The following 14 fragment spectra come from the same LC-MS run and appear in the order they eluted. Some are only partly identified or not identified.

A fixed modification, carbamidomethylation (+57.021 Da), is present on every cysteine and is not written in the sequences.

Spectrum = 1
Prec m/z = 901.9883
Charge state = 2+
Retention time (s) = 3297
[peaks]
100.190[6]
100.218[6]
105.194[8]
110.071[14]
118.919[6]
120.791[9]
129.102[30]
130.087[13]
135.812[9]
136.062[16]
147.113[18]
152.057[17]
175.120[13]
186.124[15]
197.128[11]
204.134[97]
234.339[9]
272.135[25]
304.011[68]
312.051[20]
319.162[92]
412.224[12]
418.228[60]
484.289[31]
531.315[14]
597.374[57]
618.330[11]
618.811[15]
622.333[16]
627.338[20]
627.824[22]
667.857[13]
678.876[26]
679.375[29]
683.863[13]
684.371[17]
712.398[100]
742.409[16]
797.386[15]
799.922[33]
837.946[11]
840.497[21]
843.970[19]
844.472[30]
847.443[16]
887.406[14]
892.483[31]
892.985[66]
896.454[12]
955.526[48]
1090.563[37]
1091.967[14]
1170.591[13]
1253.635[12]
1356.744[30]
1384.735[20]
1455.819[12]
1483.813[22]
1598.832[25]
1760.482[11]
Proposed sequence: no confident match

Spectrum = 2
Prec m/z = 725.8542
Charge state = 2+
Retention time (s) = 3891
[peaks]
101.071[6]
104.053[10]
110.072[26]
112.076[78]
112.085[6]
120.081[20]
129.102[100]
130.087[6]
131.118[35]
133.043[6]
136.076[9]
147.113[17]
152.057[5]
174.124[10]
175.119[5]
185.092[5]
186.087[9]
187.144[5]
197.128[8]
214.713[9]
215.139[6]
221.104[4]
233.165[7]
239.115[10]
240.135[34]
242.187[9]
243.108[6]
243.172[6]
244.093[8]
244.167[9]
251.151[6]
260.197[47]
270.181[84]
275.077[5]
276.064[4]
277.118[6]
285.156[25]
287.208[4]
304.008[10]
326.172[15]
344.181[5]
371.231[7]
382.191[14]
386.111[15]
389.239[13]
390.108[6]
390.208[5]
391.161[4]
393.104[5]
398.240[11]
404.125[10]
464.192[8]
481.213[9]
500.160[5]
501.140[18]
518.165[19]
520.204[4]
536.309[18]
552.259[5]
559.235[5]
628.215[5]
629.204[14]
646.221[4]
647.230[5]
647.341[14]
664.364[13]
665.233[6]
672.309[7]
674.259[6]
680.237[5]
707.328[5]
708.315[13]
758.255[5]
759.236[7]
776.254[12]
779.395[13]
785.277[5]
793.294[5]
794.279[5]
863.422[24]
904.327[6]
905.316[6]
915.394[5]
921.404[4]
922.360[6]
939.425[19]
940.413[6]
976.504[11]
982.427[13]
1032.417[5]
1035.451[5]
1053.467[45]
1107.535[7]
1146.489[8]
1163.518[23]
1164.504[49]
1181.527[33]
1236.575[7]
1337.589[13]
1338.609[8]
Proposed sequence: unknown

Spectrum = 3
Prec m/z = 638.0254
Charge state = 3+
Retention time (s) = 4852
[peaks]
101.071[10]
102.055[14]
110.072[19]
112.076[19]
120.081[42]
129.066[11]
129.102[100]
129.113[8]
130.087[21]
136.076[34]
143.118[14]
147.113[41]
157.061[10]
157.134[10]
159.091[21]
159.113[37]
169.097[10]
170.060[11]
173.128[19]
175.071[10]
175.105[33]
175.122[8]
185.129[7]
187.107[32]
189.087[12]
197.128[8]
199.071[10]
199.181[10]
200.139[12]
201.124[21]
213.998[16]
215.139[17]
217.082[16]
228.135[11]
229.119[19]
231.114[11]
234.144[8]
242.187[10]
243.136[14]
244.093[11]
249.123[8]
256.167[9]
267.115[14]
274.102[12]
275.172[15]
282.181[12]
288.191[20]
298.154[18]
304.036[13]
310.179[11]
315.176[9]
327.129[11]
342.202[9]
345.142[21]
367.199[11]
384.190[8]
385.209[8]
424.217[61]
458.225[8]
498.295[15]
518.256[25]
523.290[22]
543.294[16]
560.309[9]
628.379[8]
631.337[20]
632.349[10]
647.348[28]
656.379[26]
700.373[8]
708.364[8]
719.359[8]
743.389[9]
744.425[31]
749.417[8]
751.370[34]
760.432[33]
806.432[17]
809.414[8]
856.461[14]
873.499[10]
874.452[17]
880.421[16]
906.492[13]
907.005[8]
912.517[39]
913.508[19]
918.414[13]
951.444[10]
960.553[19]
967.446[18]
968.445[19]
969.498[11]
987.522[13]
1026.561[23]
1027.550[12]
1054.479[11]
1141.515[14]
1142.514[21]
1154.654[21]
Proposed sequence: no confident match
Some peaks fit a peptide that may have been co-isolated: WKVEIISSSENNVGGYK, 3+, precursor 637.33. Ions: 147.113: y1 | 310.179: y2 | 367.199: y3 | 424.217: y4 | 523.290: y5 | 543.294: b4 | 656.379: b5 | 751.370: y7 | 880.421: y8 | 967.446: y9 | 1054.479: y10 | 1141.515: y11

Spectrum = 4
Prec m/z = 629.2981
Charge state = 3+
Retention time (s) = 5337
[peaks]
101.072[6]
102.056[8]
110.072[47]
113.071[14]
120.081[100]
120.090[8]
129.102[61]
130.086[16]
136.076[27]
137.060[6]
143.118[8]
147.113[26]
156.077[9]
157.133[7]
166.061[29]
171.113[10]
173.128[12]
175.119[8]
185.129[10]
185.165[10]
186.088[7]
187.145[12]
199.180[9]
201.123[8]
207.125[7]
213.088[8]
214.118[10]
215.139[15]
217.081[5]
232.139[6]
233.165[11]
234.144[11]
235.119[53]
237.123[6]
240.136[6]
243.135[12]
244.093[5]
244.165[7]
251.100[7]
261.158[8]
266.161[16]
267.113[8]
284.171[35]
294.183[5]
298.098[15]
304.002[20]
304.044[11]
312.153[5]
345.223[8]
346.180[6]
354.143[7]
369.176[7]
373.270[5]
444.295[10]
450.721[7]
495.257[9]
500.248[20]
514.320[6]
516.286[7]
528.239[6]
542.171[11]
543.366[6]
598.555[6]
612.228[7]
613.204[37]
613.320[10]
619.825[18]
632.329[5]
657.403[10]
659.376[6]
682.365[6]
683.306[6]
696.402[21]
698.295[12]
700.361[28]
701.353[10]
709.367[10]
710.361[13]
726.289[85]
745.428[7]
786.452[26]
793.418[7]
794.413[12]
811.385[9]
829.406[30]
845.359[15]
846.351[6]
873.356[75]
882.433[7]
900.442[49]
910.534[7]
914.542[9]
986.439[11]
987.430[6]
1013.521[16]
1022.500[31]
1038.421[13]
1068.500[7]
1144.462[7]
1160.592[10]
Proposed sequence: unknown

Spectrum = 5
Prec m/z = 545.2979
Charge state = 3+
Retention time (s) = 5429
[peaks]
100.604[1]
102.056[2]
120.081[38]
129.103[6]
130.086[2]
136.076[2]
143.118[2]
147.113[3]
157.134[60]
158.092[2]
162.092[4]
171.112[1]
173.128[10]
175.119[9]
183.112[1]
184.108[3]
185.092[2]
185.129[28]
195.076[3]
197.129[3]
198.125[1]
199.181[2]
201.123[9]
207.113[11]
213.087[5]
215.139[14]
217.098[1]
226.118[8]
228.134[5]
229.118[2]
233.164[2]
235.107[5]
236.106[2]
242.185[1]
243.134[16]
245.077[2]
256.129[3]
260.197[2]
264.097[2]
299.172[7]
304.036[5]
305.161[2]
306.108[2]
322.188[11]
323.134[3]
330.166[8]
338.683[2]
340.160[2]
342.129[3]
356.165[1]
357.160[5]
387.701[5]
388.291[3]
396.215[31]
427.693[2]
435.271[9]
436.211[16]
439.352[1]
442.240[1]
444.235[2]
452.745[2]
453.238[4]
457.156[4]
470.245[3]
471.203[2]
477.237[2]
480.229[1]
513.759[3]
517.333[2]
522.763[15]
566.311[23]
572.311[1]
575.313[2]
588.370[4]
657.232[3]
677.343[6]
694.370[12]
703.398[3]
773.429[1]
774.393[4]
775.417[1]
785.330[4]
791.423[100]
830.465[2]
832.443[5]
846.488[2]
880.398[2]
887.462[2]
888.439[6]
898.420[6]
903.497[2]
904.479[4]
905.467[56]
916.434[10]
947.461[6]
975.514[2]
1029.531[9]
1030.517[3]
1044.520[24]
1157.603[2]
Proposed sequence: no peptide assigned
Some peaks fit a peptide that may have been co-isolated: FSIEIPDEDAEKIK, 3+, precursor 545.28. Ions: 147.113: y1 | 235.107: b2 | 260.197: y2 | 388.291: y3 | 477.237: b4 | 517.333: y4 | 588.370: y5 | 703.398: y6 | 832.443: y7 | 1044.520: y9 | 1157.603: y10

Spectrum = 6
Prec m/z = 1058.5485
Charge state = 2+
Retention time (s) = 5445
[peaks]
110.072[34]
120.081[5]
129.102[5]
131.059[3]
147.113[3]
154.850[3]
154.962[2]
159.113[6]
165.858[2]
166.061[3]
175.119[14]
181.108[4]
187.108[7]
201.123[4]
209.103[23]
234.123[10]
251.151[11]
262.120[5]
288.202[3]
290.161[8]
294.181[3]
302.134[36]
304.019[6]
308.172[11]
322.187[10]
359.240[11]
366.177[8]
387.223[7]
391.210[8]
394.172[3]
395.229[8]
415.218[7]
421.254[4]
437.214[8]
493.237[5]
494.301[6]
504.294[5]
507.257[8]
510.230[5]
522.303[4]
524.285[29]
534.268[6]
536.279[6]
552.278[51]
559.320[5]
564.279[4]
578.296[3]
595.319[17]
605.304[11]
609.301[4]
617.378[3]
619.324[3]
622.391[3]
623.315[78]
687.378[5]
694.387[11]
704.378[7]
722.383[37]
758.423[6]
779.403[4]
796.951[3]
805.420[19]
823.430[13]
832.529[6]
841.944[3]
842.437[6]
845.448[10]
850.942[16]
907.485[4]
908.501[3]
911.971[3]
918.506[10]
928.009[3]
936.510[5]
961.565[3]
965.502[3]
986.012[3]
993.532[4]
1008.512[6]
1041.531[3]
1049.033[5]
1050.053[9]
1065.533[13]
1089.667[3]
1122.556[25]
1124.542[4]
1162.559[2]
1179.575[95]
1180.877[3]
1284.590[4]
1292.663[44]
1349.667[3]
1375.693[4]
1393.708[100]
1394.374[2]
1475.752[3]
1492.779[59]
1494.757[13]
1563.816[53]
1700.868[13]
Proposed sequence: none found

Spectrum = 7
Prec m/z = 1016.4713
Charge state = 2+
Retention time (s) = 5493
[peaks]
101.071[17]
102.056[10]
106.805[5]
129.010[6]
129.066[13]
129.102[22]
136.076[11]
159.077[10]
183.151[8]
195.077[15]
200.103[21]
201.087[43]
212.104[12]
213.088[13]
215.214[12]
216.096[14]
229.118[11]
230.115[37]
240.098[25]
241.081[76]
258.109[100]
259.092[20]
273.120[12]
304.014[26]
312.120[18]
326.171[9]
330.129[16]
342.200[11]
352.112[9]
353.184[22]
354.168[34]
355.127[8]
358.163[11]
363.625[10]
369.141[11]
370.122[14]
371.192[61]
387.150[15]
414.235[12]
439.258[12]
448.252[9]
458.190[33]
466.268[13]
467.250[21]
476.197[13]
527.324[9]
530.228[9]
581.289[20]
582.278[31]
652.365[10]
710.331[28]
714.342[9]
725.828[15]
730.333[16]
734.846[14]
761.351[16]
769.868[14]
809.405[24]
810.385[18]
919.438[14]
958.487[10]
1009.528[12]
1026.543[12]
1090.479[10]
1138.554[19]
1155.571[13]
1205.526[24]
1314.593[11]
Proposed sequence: QELLDEVKAEENSAQEEA
Confidence: 90%
Alternatives: none
Modified residues: none
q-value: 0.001
Ion assignments: 476.197: y4 | 1205.526: y11 | 258.109: b2 | 371.192: b3 | 1026.543: b9 | 201.087: y2-H2O | 330.129: y3-H2O | 458.190: y4-H2O | 240.098: b2-H2O | 241.081: b2-NH3 | 353.184: b3-H2O | 354.168: b3-NH3 | 466.268: b4-H2O | 467.250: b4-NH3 | 581.289: b5-H2O | 582.278: b5-NH3 | 710.331: b6-H2O | 809.405: b7-H2O | 810.385: b7-NH3 | 1138.554: b10-NH3 | 734.846: b13-NH3^2 | 769.868: b14-H2O^2 | 101.071: a1 | 230.115: a2 | 159.077: int. SA | 200.103: int. AQ | 229.118: int. LD | 259.092: int. EE | 273.120: int. NSA | 342.200: int. LLD | 369.141: int. QEE-H2O | 387.150: int. QEE | 102.056: imm E

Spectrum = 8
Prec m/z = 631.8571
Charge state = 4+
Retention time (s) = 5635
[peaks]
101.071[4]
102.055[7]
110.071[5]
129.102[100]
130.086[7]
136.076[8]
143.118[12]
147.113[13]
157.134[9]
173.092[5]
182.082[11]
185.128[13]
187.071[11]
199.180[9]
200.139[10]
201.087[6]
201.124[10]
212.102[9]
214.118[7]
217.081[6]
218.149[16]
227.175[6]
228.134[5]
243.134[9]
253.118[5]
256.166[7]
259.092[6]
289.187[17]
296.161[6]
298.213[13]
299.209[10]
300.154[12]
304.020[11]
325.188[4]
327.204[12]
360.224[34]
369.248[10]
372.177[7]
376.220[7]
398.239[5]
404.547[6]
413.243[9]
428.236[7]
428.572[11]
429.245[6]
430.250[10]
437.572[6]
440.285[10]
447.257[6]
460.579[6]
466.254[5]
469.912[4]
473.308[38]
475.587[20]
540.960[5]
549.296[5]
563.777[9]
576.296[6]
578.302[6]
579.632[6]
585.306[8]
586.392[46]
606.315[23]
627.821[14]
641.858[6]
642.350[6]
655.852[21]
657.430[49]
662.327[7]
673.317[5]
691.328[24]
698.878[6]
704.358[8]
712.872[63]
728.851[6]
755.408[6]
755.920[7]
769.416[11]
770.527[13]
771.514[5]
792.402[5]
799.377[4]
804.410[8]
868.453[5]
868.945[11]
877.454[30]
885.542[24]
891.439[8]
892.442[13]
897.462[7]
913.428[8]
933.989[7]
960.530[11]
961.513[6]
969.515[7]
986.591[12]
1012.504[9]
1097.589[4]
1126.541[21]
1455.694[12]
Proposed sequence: not identified

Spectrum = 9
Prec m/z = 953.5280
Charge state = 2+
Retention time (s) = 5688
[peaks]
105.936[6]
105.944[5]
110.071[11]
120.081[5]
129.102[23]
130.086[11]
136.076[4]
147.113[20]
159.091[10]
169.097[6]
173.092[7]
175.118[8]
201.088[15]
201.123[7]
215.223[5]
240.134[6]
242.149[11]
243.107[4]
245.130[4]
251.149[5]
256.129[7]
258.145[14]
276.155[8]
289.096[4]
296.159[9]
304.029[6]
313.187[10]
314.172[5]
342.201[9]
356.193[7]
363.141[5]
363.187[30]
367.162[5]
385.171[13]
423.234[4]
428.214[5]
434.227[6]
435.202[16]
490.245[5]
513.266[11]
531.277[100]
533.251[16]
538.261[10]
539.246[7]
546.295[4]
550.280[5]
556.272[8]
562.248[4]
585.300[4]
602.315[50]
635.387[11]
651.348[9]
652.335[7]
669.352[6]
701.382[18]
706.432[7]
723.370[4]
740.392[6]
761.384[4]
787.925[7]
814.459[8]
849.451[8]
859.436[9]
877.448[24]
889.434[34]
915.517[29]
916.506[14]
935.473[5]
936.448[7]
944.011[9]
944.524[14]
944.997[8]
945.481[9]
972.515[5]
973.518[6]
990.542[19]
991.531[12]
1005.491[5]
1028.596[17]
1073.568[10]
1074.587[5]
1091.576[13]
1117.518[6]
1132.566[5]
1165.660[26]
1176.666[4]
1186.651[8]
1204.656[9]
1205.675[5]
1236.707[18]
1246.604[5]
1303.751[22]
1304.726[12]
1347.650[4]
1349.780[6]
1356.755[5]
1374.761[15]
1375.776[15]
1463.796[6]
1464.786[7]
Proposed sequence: not identified

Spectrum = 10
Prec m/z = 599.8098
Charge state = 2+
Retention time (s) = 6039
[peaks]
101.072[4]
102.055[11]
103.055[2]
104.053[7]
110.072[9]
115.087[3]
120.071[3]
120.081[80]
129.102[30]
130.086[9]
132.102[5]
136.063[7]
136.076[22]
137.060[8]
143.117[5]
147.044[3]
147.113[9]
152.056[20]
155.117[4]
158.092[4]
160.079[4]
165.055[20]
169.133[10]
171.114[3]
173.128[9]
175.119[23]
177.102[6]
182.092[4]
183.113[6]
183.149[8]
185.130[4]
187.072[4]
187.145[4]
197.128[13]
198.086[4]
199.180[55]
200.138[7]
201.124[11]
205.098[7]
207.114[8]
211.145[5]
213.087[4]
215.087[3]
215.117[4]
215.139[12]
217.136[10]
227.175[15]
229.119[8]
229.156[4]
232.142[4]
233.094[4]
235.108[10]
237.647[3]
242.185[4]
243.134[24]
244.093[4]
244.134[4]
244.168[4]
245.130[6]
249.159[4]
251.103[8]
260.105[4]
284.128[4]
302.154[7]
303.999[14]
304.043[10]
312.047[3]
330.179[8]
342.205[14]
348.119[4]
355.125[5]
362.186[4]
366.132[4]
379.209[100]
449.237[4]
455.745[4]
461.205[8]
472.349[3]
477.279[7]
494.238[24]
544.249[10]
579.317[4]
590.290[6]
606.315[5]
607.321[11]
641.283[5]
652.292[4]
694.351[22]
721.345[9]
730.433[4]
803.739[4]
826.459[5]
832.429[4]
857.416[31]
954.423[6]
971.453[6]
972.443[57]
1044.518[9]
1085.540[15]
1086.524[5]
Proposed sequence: no reliable match

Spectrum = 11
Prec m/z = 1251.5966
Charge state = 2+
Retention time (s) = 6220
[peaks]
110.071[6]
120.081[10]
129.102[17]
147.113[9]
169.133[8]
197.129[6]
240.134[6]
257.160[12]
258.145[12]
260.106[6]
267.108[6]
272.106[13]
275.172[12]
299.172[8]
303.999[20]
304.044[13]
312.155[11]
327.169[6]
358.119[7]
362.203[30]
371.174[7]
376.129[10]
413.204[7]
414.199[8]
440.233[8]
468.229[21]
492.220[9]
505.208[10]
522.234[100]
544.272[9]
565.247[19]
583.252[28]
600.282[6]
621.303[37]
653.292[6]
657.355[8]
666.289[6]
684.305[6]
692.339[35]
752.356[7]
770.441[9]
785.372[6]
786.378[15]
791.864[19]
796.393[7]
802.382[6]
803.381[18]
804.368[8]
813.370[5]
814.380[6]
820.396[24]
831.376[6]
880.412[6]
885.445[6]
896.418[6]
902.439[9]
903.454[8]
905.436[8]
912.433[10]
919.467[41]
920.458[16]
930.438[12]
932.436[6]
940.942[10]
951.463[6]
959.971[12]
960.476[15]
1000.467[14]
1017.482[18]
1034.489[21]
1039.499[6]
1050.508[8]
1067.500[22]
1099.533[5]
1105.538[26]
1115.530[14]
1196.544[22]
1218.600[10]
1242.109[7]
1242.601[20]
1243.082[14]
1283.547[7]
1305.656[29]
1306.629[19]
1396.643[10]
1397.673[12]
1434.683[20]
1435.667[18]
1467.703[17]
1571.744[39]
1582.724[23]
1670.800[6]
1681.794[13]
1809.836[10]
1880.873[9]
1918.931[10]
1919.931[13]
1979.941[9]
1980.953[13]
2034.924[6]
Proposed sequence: unidentified

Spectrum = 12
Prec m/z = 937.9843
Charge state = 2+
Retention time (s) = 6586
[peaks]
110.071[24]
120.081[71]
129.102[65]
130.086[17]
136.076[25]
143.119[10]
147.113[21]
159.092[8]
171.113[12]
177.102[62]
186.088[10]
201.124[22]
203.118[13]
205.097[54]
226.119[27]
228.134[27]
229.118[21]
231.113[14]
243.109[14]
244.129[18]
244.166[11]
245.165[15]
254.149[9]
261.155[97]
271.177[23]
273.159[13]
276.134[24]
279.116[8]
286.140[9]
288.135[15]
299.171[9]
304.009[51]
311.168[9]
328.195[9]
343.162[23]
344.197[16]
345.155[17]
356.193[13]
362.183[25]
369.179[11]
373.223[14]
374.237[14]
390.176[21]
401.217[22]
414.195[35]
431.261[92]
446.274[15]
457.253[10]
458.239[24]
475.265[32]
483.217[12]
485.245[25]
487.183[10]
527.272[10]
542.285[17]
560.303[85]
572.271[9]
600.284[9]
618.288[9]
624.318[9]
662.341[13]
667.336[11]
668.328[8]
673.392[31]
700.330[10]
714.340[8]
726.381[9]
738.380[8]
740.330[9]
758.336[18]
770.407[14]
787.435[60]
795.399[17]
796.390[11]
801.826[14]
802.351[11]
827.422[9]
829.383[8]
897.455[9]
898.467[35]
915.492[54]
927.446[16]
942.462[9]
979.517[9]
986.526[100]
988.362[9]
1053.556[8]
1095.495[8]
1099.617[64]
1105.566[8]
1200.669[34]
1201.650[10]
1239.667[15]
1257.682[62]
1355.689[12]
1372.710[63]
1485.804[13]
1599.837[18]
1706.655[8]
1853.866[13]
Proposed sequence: unidentified

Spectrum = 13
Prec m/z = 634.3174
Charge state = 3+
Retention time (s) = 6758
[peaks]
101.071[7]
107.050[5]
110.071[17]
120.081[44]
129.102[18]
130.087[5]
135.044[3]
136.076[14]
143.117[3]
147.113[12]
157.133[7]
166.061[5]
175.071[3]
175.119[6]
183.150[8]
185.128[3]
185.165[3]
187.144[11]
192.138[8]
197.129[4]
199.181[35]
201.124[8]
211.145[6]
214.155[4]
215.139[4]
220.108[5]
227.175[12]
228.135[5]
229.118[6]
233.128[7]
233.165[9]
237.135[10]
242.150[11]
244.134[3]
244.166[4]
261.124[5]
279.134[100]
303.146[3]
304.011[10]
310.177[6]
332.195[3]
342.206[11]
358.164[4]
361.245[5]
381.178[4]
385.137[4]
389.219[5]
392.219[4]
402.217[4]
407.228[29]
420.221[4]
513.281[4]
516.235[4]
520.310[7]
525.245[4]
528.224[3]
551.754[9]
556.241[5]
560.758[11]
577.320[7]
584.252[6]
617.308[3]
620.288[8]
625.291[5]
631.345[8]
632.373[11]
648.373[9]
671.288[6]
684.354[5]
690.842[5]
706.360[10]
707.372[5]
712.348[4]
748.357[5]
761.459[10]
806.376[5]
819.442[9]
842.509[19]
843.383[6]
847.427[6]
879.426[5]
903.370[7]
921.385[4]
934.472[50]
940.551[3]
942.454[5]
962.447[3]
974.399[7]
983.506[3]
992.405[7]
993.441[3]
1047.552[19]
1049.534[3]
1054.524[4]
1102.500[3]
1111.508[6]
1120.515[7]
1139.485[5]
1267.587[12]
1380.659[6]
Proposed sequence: unknown

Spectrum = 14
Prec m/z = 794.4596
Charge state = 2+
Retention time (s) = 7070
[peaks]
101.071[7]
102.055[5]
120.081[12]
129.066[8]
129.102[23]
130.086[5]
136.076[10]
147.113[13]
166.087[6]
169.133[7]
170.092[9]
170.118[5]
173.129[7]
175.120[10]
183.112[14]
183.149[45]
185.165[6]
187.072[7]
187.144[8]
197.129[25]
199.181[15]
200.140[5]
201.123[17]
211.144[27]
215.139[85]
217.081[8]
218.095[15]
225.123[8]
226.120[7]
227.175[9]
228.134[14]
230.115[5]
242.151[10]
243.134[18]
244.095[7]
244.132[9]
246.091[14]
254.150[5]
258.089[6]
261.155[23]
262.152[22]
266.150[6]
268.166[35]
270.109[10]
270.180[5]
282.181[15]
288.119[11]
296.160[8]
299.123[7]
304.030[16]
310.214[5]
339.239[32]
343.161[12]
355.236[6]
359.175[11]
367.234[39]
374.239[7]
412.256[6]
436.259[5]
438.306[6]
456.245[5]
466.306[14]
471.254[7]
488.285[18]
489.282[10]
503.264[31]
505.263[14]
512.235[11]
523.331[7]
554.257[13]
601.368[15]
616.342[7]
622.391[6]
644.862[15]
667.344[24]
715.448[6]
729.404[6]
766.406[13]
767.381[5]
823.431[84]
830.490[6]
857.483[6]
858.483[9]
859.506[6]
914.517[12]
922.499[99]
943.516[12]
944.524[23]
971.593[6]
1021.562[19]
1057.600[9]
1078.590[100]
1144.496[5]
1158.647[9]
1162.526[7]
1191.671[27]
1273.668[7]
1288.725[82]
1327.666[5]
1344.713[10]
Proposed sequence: no confident match

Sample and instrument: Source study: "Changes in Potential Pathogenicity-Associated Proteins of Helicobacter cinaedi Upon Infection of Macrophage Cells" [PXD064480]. Source organism: Helicobacter cinaedi CCUG 18818 = ATCC BAA-847. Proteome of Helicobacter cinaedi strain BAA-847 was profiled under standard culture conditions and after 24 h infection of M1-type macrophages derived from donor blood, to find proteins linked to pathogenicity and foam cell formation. Sample details: strain: ATCC BAA-847. The enzyme used for digestion was trypsin. MS instrument: Q Exactive HF.